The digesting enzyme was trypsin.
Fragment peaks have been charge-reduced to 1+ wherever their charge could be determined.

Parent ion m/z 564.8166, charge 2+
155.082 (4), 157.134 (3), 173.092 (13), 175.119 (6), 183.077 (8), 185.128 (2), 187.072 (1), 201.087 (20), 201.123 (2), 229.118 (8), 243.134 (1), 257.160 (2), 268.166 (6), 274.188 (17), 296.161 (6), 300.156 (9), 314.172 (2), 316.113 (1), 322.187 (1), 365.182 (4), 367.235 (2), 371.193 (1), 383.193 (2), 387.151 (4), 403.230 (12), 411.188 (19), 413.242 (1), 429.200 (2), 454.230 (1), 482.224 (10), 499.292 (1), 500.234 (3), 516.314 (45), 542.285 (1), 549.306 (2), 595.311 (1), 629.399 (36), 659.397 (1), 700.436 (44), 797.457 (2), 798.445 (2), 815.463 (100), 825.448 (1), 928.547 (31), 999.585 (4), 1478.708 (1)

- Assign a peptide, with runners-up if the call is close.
  EAIDAILEVR
Reliability: high, 99%

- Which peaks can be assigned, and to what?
  internal AI-CO 157.134; a2 173.092; y1 175.119; b2-H2O 183.077; internal AI 185.128; internal DA 187.072; b2 201.087; internal ID-CO 201.123; internal ID 229.118; internal LE 243.134; y2-NH3 257.160; y2 274.188; b3-H2O 296.161; internal AID 300.156; b3 314.172; internal AIDA 371.193; y3 403.230; b4-H2O 411.188; internal IDAI 413.242; b4 429.200; b5-H2O 482.224; y4-NH3 499.292; b5 500.234; y4 516.314; b6-H2O 595.311; y5 629.399; y6 700.436; y7-H2O 797.457; y7 815.463; y8 928.547; y9 999.585

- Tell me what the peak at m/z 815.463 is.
  m/z: 815.463 | Ion: y7 | Description: the last 7 residues (DAILEVR), charge 1+

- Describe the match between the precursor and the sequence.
  The error is 0.0 ppm relative to the theoretical m/z of 564.8166.

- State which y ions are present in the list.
  y1, y2, y3, y4, y5, y6, y7, y8 and y9.

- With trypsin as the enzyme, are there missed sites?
  Zero missed sites.